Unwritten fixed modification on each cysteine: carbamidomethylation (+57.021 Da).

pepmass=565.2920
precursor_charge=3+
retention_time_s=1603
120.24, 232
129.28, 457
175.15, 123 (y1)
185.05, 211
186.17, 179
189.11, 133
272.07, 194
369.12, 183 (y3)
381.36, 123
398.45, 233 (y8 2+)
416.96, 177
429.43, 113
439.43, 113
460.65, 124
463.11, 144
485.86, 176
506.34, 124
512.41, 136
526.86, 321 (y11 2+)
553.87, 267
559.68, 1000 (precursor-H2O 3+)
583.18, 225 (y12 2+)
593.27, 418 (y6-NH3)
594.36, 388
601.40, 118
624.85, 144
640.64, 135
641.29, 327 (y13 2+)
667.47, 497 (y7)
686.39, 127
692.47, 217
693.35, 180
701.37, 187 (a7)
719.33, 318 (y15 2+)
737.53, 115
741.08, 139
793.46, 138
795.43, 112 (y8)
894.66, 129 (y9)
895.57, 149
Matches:
* QEGVDLSAVKGSGPHGR, near certain, 99%
Modified residues: none
Calculated monoisotopic mass: 1692.8543 Da
Precursor error: -0.1 ppm
Matched intensity: 46%
Bond coverage: 9 of 16
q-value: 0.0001
Observed mass: 1692.854 Da

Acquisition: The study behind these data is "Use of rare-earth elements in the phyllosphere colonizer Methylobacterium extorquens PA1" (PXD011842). Material from Methylorubrum extorquens PA1 was analysed. Sample details: strain: PA1; material: bacterial cells; setting: in planta (Arabidopsis thaliana phyllosphere). The sample was digested using trypsin. Fragment spectra were generated by HCD and measured on Orbitrap Fusion. Expect fragment mass errors of up to 0.5 m/z.